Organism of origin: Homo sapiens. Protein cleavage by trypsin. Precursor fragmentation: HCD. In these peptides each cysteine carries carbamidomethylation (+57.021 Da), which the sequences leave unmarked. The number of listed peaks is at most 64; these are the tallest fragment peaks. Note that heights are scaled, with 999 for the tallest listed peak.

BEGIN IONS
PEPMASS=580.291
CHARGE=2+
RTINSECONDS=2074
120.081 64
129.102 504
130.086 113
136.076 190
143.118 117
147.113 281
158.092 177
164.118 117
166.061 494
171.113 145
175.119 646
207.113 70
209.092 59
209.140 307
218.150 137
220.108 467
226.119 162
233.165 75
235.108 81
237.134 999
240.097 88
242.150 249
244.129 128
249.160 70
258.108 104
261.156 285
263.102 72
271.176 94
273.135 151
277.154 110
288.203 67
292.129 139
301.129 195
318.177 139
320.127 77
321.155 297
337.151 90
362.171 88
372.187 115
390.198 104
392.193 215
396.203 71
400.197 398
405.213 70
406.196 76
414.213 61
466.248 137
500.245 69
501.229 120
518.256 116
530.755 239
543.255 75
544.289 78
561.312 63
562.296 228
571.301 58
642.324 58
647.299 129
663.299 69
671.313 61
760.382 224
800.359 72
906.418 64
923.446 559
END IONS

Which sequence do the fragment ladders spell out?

The precursor at m/z 580.291 with charge 2+ has a neutral mass of 1158.567 Da.

In the y series, reading runs from the C-terminus and begins at water plus a proton (19.018):
y1 147.113: +128.095 = K
y2 261.156: +114.043 = N
y3 390.198: +129.042 = a mass that would fit E
y4 518.256: +128.058 = Q
y5 647.299: +129.043 = E
y6 760.382: +113.083 = L/I
y7 923.446: +163.064 = Y
Gap from the last y ion to MH+: 236.13 = a gap consistent with H + V

Stepping through the b ions from the N-terminus, beginning from a proton (1.007):
b2 237.134: +236.127 = a gap consistent with H + V
b3 400.197: +163.063 = Y
b5 642.324: +242.127 = a gap consistent with E + L/I, or K + N

Partial sequence: [236.127 Da]YLEQ[129.042 Da]NK. Any L could be I.

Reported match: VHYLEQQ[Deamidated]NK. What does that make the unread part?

Gap 236.127 -> VH (236.127)
Gap 129.042 -> Q[Deamidated] (129.043)
Calculated mass 1158.567 Da; observed 1158.567 Da.

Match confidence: 0.95
Fragment matches: 237.134 = b2, 923.446 = y7, 129.102 = y1-H2O, 400.197 = b3, 209.140 = a2, 261.156 = y2, 147.113 = y1, 530.755 = y8 2+, 760.382 = y6, 136.076 = immonium Y, 647.299 = y5, 244.129 = y2-NH3, 501.229 = y4-NH3, 518.256 = y4, 372.187 = y3-H2O, 130.086 = y1-NH3, 390.198 = y3, 406.196 = int YLE, 543.255 = int HYLE, 500.245 = y4-H2O, 906.418 = y7-NH3, 414.213 = int HYL, 642.324 = b5